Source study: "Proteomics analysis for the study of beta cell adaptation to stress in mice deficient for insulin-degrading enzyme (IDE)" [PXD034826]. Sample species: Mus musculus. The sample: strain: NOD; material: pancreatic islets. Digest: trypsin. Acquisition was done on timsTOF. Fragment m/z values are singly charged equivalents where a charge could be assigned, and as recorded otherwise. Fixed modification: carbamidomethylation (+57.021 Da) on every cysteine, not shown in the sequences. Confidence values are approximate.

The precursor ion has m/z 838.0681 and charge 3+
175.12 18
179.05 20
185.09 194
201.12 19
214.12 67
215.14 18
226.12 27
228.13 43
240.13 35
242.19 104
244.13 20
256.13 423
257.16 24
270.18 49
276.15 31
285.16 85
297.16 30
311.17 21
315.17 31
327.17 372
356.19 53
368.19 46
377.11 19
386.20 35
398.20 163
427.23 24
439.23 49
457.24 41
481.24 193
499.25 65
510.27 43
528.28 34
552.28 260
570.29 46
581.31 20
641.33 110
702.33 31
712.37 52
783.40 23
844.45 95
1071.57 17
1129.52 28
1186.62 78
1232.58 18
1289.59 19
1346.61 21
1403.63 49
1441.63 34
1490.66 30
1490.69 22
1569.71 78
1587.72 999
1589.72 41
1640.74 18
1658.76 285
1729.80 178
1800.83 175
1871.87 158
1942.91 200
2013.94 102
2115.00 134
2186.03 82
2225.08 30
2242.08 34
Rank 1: (+42.01)-AAAAATAAAAAAPSGGGGGGEEERLEEK
Match probability: 99%
Calculated monoisotopic mass: 2511.1837 Da | Error: -0.5 ppm | Explained intensity: 83% | Backbone bonds with an ion: 17 of 27 | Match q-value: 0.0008
What each peak is: 185.09 [b2], 214.12 [int. AAA], 226.12 [int. AAT-H2O], 228.13 [a3], 240.13 [int. AAP], 244.13 [int. AAT], 256.13 [b3], 276.15 [y2], 285.16 [int. AAAA], 311.17 [int. AAAP], 315.17 [int. AAAT], 327.17 [b4], 398.20 [b5], 481.24 [b6-H2O], 499.25 [b6], 528.28 [int. EERL], 552.28 [b7-H2O], 570.29 [b7], 641.33 [b8], 702.33 [y14^2], 712.37 [b9], 783.40 [b10], 1232.58 [y11], 1289.59 [y12], 1346.61 [y13], 1403.63 [y14], 1490.66 [y15], 1569.71 [y16-H2O], 1587.72 [y16], 1640.74 [y17-H2O], 1658.76 [y17], 1729.80 [y18], 1800.83 [y19], 1871.87 [y20], 1942.91 [y21], 2013.94 [y22], 2115.00 [y23], 2186.03 [y24]